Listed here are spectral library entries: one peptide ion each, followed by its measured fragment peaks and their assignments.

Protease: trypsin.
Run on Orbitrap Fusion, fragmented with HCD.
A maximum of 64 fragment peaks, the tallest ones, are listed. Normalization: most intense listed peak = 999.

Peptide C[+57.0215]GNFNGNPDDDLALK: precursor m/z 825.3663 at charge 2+
136.0758 623
138.0550 241
147.1127 560 y1
169.1335 157
171.0767 128
171.1129 131
171.1492 511
173.0920 156
173.1285 208
173.4610 309
175.1189 341
183.1127 162
185.0921 137
186.0760 165
187.1439 142
197.1285 160
199.1442 416
200.1395 140
201.1234 313
204.0867 148
213.0869 197
215.1389 201
218.0595 407 b2
228.1345 286
233.1650 368
234.1451 151
240.1344 127
243.1340 144
244.0930 139
260.1973 361 y2
261.1600 208
262.1192 157
270.0549 178
274.1216 130
299.1720 132
330.1667 166
331.2343 224 y3
332.1028 764 b3
370.2092 240
383.2296 231
443.1414 268 internal PDDD
444.3186 165 y4
479.1715 230 b4
531.1662 143
559.3449 134 y5
627.2623 195 internal PDDDLA
674.3736 132 y6
789.4067 142 y7
817.4243 134
827.4086 278
886.4525 999 y8
895.9828 138
896.4853 204
904.4343 160
1009.4300 139
1024.4567 157
1053.5372 153
1057.5159 403 y10
1110.5909 158
1151.5612 132
1161.5244 171
1168.5603 228
1171.5593 322 y11
1281.6443 197
Estimated confidence: firm, 99%

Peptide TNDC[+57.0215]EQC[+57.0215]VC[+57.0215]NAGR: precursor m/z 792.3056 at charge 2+
133.0422 87 imm(C(cam))
133.0599 70
138.0541 47
158.0914 49 y1-NH3
171.0752 79
173.4611 130
175.1177 144 y1
181.0595 75
185.0544 40
188.1014 58 a2
198.0860 70 b2-H2O
199.0700 133 b2-NH3
216.0965 465 b2
230.0759 93 internal ND
232.1389 549 y2
248.0683 46 internal DC[+57.0215]-CO
262.0840 46 internal C[+57.0215]E-CO
276.0630 191 internal DC[+57.0215]
289.0945 43 internal QC[+57.0215]
290.0787 101 internal C[+57.0215]E
296.0856 41
303.1757 374 y3
313.1122 145 b3-H2O
314.0963 225 b3-NH3
317.1807 42
331.1229 582 b3
348.1492 161
361.1953 95
383.1176 73
390.1049 52 internal NDC[+57.0215]
400.1911 47 y4-NH3
405.1048 93 internal DC[+57.0215]E
417.2180 421 y4
418.1366 98 internal C[+57.0215]EQ
440.2131 67
446.1321 47
463.1575 70 a4
474.1266 67 b4-NH3
491.1529 131 b4
494.1496 58
495.2374 43
495.7311 124
512.1602 59
529.1852 61
533.1626 40 internal DC[+57.0215]EQ
539.7623 72
560.2227 75 y5-NH3
577.2476 999 y5
602.1827 65 b5-H2O
603.1700 42 b5-NH3
620.1943 79 b5
637.2206 45
676.3153 440 y6
748.2507 51 b6
819.3187 67 y7-NH3
836.3447 756 y7
947.3764 185 y8-NH3
964.4017 536 y8
1075.4330 66 y9-H2O
1076.4264 69 y9-NH3
1093.4426 308 y9
1253.4728 215 y10
1368.4974 242 y11
1493.5135 58
Estimated confidence: firm, 99%